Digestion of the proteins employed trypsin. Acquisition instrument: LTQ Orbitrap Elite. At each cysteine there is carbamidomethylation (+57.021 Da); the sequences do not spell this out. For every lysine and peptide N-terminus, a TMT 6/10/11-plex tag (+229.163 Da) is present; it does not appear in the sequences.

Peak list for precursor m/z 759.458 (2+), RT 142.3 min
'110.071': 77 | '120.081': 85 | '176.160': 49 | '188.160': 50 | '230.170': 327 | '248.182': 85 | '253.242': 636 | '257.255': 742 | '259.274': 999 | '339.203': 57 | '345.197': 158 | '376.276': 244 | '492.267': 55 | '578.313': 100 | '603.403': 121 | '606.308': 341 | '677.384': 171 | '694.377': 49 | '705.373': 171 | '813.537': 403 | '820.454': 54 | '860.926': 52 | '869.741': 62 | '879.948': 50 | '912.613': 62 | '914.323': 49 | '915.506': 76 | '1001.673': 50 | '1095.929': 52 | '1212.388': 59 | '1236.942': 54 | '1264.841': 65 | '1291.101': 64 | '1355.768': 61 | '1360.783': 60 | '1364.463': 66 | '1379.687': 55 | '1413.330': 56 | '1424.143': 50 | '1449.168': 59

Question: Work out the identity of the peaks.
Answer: 376.276 y1 +K | 603.403 y3 +QV | 813.537 y5 +PL | 912.613 y6 +V | 345.197 b1 +D | 492.267 b2 +F | 606.308 b3 +N | 705.373 b4 +V | 915.506 b6 +PL | 578.313 a3 | 677.384 a4 | 339.203 internal PLQ | 120.081 immonium F | 230.170 cleaved tag

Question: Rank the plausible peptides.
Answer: DFNVPLQVK
Reliability: very strong

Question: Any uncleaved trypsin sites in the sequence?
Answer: The peptide contains none.

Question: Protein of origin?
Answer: PDZ domain-containing protein (MGAL_10B065233, A0A8B6CTR7), residues 23 to 31.

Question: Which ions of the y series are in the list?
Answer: y1, y3, y5 and y6.